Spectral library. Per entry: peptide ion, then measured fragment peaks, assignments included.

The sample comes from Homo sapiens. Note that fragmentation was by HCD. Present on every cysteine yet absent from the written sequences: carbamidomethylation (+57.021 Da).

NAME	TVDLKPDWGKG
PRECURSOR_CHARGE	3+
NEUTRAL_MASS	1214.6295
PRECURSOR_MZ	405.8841
MZ, Relative intensity, ion
141.102, 73, 
143.118, 18, 
147.113, 43, 
155.118, 41, 
158.092, 17, 
159.091, 120, Imm-W
159.113, 20, 
169.097, 44, 
169.133, 13, 
170.060, 31, 
173.128, 1000, a2
175.119, 109, 
177.102, 16, 
183.113, 40, b2-H2O
185.092, 18, internal PD-CO
186.123, 20, y2-H2O
187.107, 60, y2-NH3
187.144, 16, 
197.128, 87, 
199.071, 14, 
201.123, 337, b2
201.141, 19, 
204.134, 128, y2
213.087, 71, internal PD
215.102, 18, internal VD
215.138, 61, 
216.135, 17, 
217.134, 22, 
225.099, 20, 
225.159, 12, 
226.118, 37, 
229.117, 34, internal DL
235.105, 23, 
242.186, 55, internal LK
245.128, 15, 
251.102, 118, 
251.149, 14, 
253.093, 20, 
261.155, 172, y3
274.186, 119, 
284.683, 12, 
288.202, 35, 
292.199, 15, 
301.128, 16, 
316.151, 12, b3
328.158, 67, 
330.160, 46, y6++
333.180, 13, 
339.202, 21, 
343.208, 57, 
371.697, 39, 
376.687, 60, 
382.137, 12, 
390.212, 16, 
394.206, 101, y7++
399.166, 36, internal PDW
402.212, 22, 
413.205, 12, 
416.262, 14, 
417.219, 15, 
437.175, 18, 
446.256, 13, 
447.234, 336, y4
450.750, 34, y8++
456.188, 42, internal PDWG
465.171, 20, 
466.239, 22, 
477.207, 13, 
479.187, 15, 
485.754, 40, 
499.258, 18, y9-H2O++
508.263, 156, y9++
518.253, 21, 
522.237, 12, 
525.301, 15, 
557.802, 36, y10++
558.299, 40, y10++ M+1
561.446, 76, 
561.539, 18, 
562.264, 95, y5
564.250, 13, 
569.292, 47, 
584.279, 19, internal PDWGK
602.296, 69, 
614.292, 87, 
631.285, 16, 
638.376, 15, 
641.303, 33, y6-H2O
648.247, 13, 
652.297, 13, 
655.317, 34, 
659.314, 893, y6
695.341, 40, 
712.389, 12, 
717.408, 67, 
752.371, 53, 
787.412, 135, y7
812.410, 13, 
908.495, 15, 
1153.524, 15, 
$$$$
Confidence in the match: 0.99

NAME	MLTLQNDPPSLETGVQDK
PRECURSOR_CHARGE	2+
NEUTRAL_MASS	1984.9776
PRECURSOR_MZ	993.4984
MZ, Relative intensity, ion
101.071, 129, Imm-Q
104.053, 86, Imm-M
110.071, 74, 
111.532, 48, 
118.352, 43, 
120.081, 100, 
124.982, 41, 
129.102, 159, y1-H2O
129.270, 41, 
142.761, 41, 
147.113, 188, y1
166.839, 69, 
175.119, 83, 
176.254, 47, 
180.102, 71, 
187.144, 354, 
197.128, 79, 
199.698, 48, 
201.717, 41, 
213.997, 45, 
215.139, 230, 
217.137, 430, a2
224.925, 46, 
226.082, 56, 
228.134, 57, 
235.223, 45, 
241.080, 57, 
242.150, 166, 
243.132, 42, 
244.741, 45, 
245.132, 359, b2
252.134, 172, 
257.222, 50, 
262.139, 77, y2
264.235, 48, 
268.164, 56, 
282.146, 78, internal PPS
302.154, 60, 
317.217, 84, 
328.169, 461, b3-H2O
335.190, 51, 
337.223, 153, 
340.125, 78, 
341.109, 100, 
343.198, 109, internal TLQ
346.179, 572, b3
358.136, 141, internal QND
365.219, 170, 
373.172, 140, y3-NH3
390.198, 110, y3
395.229, 161, internal PPSL
403.184, 45, 
408.213, 50, 
408.265, 67, 
409.210, 140, 
428.156, 95, 
436.255, 338, 
468.442, 50, 
524.271, 220, internal PPSLE
535.293, 85, 
535.322, 118, 
546.286, 150, y5
553.331, 55, 
554.180, 47, 
563.285, 119, 
584.380, 52, 
594.719, 44, 
613.181, 54, 
625.325, 66, 
647.337, 305, y6
663.422, 65, 
664.337, 50, 
670.343, 52, 
676.370, 123, 
681.430, 443, 
684.357, 50, 
708.373, 54, 
747.403, 79, 
753.418, 84, 
776.377, 157, y7
781.408, 180, 
825.965, 47, 
826.278, 50, 
867.905, 44, 
889.464, 79, y8
942.537, 42, 
949.519, 67, 
975.517, 85, 
976.501, 126, y9
1024.494, 140, 
1032.707, 48, 
1046.027, 47, 
1073.551, 155, y10
1152.589, 131, y11-H2O
1170.599, 1000, y11
1204.077, 47, 
1486.702, 73, 
1630.839, 60, 
1829.348, 45, 
1900.635, 62, 
$$$$
Confidence in the match: 0.99

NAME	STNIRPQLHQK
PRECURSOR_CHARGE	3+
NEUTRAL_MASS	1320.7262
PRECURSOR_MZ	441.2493
MZ, Relative intensity, ion
110.071, 125, Imm-H
111.044, 34, 
115.087, 13, 
116.071, 328, 
120.081, 22, 
121.597, 13, 
123.455, 12, 
129.055, 27, 
129.102, 175, y1-H2O
130.086, 23, y1-NH3
136.076, 50, 
136.983, 12, 
137.931, 13, 
143.082, 236, 
143.833, 13, 
147.065, 15, 
147.112, 85, y1
151.281, 13, 
158.092, 20, 
161.092, 292, a2
171.076, 53, b2-H2O
175.118, 28, 
177.348, 19, 
189.087, 179, b2
200.139, 80, 
225.108, 78, 
226.118, 21, internal PQ
232.001, 17, 
240.133, 39, 
241.429, 19, 
244.781, 18, 
257.160, 96, y2-H2O
258.144, 161, y2-NH3
261.783, 18, 
275.171, 104, y2
284.008, 21, 
299.008, 30, 
321.612, 19, 
366.719, 23, 
367.204, 38, y6-NH3++
369.579, 21, 
384.235, 42, internal NIR
406.561, 33, 
407.889, 20, 
409.893, 39, 
412.232, 79, y3
412.874, 63, 
416.251, 40, 
419.839, 24, 
430.245, 99, 
430.739, 102, 
432.233, 28, 
435.245, 43, prec-H2O+++
436.225, 23, 
437.753, 35, 
438.762, 73, 
448.223, 24, 
453.767, 110, y7++
464.493, 29, 
478.745, 36, 
485.767, 25, 
494.279, 186, 
494.773, 49, 
503.282, 106, 
510.308, 275, y8++
525.311, 40, y4
546.789, 27, 
549.276, 27, 
558.325, 51, 
558.820, 222, y9-NH3++
567.331, 1000, y9++
569.800, 79, 
572.819, 34, 
575.302, 40, 
600.338, 34, 
604.321, 27, internal PQLHQ
609.346, 46, y10-NH3++
617.858, 161, y10++
622.844, 94, 
623.833, 29, 
639.824, 285, 
694.431, 27, 
707.300, 31, 
722.429, 102, 
750.425, 50, y6
831.500, 34, 
859.489, 181, 
1005.576, 31, 
1007.589, 27, 
$$$$
Confidence in the match: 0.99

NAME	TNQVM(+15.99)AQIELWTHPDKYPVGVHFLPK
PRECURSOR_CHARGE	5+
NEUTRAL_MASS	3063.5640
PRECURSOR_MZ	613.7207
MZ, Relative intensity, ion
101.071, 854, Imm-Q
102.055, 334, Imm-E
104.053, 186, Imm-M
110.072, 376, Imm-H
120.081, 699, Imm-F
129.066, 230, 
129.102, 360, y1-H2O
136.076, 482, Imm-Y
141.102, 101, 
143.118, 175, 
155.082, 164, 
157.134, 110, 
159.091, 365, Imm-W
169.134, 453, 
183.113, 180, 
185.129, 182, 
197.128, 257, 
200.103, 398, 
200.140, 108, 
201.124, 478, 
215.139, 493, 
216.098, 322, b2
217.137, 356, 
228.134, 106, 
229.118, 213, 
239.114, 166, 
243.134, 388, 
244.165, 880, y2
245.132, 101, 
246.127, 180, 
247.110, 108, 
295.634, 595, 
298.212, 456, 
331.152, 298, 
339.664, 318, 
344.157, 501, b3
347.137, 192, internal M(+15.99)AQ
355.073, 144, 
356.070, 211, 
357.068, 469, 
363.182, 105, 
395.180, 193, 
443.224, 715, b4
484.276, 238, internal QIEL
497.298, 640, y9++
533.615, 223, 
537.289, 171, 
573.237, 178, b5-NH3
578.829, 197, y10++
578.982, 182, y15+++
579.312, 229, y15+++ M+1
590.260, 811, b5
597.317, 195, 
599.303, 710, 
616.327, 217, 
619.318, 326, 
628.650, 355, 
629.324, 176, 
630.339, 100, 
641.005, 455, y16+++
643.391, 105, 
643.695, 238, 
661.301, 278, b6
666.009, 322, 
677.352, 179, 
678.325, 101, 
678.706, 616, y17+++
681.380, 282, 
683.014, 172, 
715.712, 410, 
718.396, 99, 
721.723, 665, y18+++
724.387, 215, 
724.731, 107, 
729.427, 188, 
747.402, 104, 
748.918, 331, y13++
749.423, 381, y13++ M+1
759.412, 573, y19+++
761.475, 135, 
762.094, 268, 
769.401, 106, 
789.357, 553, b7
796.412, 219, 
797.471, 493, y7
799.919, 1000, 
801.486, 188, 
817.455, 280, y14++
826.107, 102, 
826.434, 519, 
867.974, 101, y15++
941.970, 347, 
960.493, 234, 
961.000, 456, y16++
993.588, 471, y9
998.519, 310, 
1017.547, 217, y17++
1073.060, 178, y18-H2O++
1082.569, 213, 
1253.672, 142, 
$$$$
Confidence in the match: 0.99